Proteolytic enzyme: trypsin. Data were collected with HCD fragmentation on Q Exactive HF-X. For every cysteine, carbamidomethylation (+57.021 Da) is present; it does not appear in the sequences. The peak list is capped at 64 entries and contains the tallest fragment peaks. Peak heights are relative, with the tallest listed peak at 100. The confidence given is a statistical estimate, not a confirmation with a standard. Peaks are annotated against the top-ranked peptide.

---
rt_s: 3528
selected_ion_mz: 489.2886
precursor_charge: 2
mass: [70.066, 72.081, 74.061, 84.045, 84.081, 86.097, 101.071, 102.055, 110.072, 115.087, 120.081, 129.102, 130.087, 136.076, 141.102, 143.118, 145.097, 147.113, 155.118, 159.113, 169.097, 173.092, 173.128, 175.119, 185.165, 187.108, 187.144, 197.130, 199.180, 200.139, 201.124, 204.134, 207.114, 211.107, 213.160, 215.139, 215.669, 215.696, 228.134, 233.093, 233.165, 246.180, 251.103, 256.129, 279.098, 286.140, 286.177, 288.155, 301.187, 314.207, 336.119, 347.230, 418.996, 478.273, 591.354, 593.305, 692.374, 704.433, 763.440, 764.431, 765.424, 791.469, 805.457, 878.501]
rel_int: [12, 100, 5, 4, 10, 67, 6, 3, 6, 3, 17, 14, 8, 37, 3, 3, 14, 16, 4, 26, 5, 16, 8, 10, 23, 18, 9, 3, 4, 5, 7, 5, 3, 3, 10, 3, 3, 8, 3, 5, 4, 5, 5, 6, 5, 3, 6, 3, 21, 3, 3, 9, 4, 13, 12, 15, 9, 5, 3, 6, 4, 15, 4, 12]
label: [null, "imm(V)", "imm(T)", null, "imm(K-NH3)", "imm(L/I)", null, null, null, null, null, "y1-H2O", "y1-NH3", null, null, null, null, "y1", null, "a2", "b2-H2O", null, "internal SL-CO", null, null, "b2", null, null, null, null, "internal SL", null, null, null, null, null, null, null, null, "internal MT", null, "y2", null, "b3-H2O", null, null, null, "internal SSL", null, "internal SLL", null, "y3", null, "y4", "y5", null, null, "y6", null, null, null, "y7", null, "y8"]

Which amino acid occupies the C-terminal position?
K, lysine.

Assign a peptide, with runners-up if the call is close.
VSSLLMTVK
Chance of being right: 99%
Not ruled out: none

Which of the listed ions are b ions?
b2.

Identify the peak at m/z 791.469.
You are looking at y7 at m/z 791.469, which corresponds to the last 7 residues (SLLMTVK), charge 1+.